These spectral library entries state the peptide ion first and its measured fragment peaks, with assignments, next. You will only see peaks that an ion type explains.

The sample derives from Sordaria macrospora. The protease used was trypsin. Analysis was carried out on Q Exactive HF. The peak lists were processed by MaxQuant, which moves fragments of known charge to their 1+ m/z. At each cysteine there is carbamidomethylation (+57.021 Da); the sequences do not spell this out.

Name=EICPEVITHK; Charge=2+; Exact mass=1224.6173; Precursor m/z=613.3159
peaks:
- 86.097:26 "Imm-L/I"
- 102.056:10 "a1"
- 110.072:11 "Imm-H"
- 129.103:24 "y1-H2O"
- 130.087:9 "y1-NH3"
- 133.043:100 "Imm-C(cam)"
- 147.113:13 "y1"
- 199.108:3 "internal-PE-CO"
- 215.140:43 "a2"
- 225.124:10 "b2-H2O"
- 227.103:5 "internal-PE"
- 239.114:5 "internal-TH"
- 243.135:3 "b2"
- 266.161:5 "y2-H2O"
- 284.173:9 "y2"
- 385.157:3 "b3-H2O"
- 385.221:9 "y3"
- 498.307:10 "y4"
- 597.368:3 "y5"
- 823.471:30 "y7"
Probability correct: 0.99

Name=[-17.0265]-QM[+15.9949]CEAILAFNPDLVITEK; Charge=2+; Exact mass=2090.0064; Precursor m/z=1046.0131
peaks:
- 147.113:11 "y1"
- 259.075:8 "b2"
- 290.081:18 "internal-CE"
- 326.174:5 "internal-PDL"
- 361.118:81 "internal-CEA"
- 377.203:15 "y3"
- 419.107:27 "b3"
- 425.239:8 "internal-PDLV"
- 490.287:23 "y4"
- 548.149:34 "b4"
- 601.173:6 "b5-H2O"
- 619.186:100 "b5"
- 702.435:7 "y6"
- 732.269:38 "b6"
- 845.351:8 "b7"
- 914.521:18 "y8"
- 1028.558:8 "y9"
- 1175.632:16 "y10"
- 1246.669:15 "y11"
- 1359.746:20 "y12"
Probability correct: 0.99